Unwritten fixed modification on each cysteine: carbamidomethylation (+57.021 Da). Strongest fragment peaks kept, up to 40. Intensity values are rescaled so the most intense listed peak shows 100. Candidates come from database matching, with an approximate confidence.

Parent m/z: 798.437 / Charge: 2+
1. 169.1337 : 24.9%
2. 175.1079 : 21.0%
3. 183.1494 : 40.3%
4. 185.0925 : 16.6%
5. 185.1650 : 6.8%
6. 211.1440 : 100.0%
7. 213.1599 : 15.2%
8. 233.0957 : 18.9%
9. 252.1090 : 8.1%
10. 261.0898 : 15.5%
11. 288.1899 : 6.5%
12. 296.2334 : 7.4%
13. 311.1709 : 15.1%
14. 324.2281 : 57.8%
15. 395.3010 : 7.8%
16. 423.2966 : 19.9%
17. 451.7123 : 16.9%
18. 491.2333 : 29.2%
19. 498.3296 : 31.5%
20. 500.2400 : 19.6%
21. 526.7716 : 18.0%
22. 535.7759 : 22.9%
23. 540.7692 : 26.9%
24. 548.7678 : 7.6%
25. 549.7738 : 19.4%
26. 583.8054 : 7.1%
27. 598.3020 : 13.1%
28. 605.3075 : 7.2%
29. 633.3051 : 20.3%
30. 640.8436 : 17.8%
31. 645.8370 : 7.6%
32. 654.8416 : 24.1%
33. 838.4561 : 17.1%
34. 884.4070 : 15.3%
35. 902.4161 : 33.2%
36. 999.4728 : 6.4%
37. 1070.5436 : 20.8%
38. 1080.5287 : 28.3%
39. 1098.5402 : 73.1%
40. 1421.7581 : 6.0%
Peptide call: EMYKVHNPVPLIVG
Confidence: 0.99
Molecular formula: C74H118N18O19S
Calculated monoisotopic mass: 1594.8541 Da
Matched intensity: 82%
Backbone bonds with an ion: 7 of 13
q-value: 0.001
Measured neutral mass: 1594.859 Da
What each peak is: y2 at 175.1079, internal PL-CO at 183.1494, internal IV-CO at 185.1650, internal PL at 211.1440, internal IV at 213.1599, a2 at 233.0957, internal HN at 252.1090, b2 at 261.0898, y3 at 288.1899, internal NPV at 311.1709, internal PLI at 324.2281, internal VPLI at 423.2966, b7(2+) at 451.7123, b8-H2O(2+) at 491.2333, y5 at 498.3296, b8(2+) at 500.2400, b9-H2O(2+) at 540.7692, b9(2+) at 549.7738, b10(2+) at 598.3020, b5-H2O at 633.3051, b11-H2O(2+) at 645.8370, b11(2+) at 654.8416, b7-H2O at 884.4070, b7 at 902.4161, b8 at 999.4728, a9 at 1070.5436, b9-H2O at 1080.5287, b9 at 1098.5402, b12 at 1421.7581

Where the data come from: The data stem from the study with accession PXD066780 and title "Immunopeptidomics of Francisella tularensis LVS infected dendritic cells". Protease treatment was omitted before the peptides were measured. MS/MS acquired on Q Exactive.